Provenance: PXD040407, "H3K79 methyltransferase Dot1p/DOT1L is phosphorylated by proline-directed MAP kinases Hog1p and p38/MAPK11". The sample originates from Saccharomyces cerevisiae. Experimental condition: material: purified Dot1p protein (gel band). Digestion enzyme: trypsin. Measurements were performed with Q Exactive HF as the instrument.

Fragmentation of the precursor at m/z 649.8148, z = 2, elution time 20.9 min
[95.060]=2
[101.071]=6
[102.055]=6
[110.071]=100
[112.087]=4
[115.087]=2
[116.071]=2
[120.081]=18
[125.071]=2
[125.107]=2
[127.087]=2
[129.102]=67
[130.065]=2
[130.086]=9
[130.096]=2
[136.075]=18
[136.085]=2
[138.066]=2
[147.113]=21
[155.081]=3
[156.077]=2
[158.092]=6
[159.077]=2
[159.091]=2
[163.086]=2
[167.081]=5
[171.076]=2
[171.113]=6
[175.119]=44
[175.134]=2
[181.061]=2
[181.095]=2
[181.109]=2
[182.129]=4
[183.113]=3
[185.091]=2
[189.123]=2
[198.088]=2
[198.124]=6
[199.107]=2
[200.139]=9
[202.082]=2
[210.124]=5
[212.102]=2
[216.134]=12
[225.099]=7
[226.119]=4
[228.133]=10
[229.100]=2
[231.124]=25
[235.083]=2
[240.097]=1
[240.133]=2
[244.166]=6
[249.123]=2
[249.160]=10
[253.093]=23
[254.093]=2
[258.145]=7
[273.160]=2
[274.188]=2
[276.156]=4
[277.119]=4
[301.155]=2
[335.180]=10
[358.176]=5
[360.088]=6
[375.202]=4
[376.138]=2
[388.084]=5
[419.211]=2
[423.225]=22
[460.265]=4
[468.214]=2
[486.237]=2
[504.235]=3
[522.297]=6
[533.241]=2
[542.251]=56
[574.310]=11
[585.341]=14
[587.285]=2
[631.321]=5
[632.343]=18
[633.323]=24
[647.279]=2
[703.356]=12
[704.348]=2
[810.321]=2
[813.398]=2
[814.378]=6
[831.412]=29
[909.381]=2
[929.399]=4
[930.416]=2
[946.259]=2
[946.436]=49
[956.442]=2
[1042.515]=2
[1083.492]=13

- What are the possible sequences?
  {"SKHDQENWVR": "99%"}

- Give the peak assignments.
  Imm-H 110.07; y8^2+ 542.25; y7 946.44; y1 175.12; y6 831.41; internal HD 253.09; y8 1083.49; b2 216.13; y5 703.36; y4 574.31; b3-H2O 335.18; internal HD-CO 225.10; y1-NH3 158.09; b2-H2O 198.12; y6-NH3 814.38; Imm-Q 101.07; Imm-E 102.06; Imm-R-NH3 112.09; y3 460.27; y7-NH3 929.40; y2 274.19; y8-H2O^2+ 533.24; y6-H2O 813.40; b2-NH3 199.11; b4 468.21; Imm-W 159.09

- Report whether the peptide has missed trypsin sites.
  missed=1; after K2.